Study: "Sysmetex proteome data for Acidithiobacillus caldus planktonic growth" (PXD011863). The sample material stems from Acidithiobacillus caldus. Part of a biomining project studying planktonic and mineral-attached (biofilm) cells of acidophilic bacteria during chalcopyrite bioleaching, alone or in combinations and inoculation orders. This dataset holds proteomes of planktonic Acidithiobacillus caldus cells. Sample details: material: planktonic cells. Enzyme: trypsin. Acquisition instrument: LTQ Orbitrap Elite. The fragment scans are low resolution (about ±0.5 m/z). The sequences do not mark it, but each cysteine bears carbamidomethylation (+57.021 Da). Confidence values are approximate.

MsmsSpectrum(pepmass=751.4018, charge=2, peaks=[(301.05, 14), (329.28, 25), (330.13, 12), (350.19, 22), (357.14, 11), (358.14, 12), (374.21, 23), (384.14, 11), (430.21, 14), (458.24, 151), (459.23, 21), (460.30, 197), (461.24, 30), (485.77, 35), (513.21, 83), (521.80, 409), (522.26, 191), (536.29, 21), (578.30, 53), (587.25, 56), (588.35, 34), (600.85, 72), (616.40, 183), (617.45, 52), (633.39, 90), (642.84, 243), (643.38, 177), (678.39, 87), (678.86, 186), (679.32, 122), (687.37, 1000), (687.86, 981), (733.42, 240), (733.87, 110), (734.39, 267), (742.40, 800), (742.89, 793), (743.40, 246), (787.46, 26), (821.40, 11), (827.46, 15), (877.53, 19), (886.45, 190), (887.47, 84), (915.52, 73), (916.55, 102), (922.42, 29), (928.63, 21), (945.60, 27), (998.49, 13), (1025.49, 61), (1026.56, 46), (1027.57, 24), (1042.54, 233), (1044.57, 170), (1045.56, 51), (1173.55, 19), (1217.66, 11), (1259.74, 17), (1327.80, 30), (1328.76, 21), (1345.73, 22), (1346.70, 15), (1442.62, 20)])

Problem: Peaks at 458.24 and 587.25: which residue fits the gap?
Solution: A gap of 129.01 fits glutamate (E), residue mass 129.04.

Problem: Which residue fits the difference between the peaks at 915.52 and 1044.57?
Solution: The residue matching the gap of 129.05 is glutamate (E), residue mass 129.04.

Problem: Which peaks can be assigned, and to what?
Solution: b4 = 458.24, b4 isotope = 459.23, y4 = 460.30, y4 isotope = 461.24, b9²⁺ = 521.80, b5 = 587.25, b11²⁺ = 642.84, b12²⁺ = 678.39, precursor-H2O²⁺ = 742.40, y8 = 915.52, b9-NH3 = 1025.49, b9 = 1042.54, y9 = 1044.57, y9 isotope = 1045.56, y12 = 1345.73, y12 isotope = 1346.70

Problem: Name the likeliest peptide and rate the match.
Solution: RTAEERLADLEAK
Assignment confidence: 99%
Lower-ranked matches: none close

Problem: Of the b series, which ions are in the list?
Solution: b4, b5, b9, b11 and b12.

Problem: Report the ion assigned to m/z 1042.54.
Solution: At m/z 1042.54 the ion is b9, which denotes the first 9 residues (RTAEERLAD), charge 1+.

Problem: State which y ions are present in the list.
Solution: y4, y8, y9 and y12.